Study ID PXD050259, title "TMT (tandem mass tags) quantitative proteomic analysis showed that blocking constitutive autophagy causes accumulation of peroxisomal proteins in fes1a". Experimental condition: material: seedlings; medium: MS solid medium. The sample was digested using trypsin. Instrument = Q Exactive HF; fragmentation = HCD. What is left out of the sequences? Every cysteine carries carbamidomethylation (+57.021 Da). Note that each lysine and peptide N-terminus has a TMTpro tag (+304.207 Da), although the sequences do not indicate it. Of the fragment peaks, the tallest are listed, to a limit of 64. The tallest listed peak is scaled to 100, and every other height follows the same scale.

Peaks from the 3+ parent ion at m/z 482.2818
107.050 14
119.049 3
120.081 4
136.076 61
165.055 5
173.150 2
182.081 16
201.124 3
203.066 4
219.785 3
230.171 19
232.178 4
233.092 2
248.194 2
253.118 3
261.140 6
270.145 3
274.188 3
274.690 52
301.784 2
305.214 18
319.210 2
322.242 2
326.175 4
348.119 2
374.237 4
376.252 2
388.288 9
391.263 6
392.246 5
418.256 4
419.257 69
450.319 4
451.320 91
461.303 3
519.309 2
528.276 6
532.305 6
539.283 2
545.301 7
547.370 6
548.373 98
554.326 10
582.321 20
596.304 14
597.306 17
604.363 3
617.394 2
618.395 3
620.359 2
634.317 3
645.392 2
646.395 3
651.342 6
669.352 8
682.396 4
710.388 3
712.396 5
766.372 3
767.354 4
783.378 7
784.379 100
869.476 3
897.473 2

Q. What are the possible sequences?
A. NYSDLPK 0.99

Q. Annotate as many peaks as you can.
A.
  451.320 y1
  548.373 y2
  274.690 y2 2+
  419.257 b1
  582.321 b2
  669.352 b3
  784.379 b4
  651.342 b3-H2O
  766.372 b4-H2O
  767.354 b4-NH3
  391.263 a1
  554.326 a2
  203.066 internal SD
  136.076 imm(Y)
  305.214 whole tag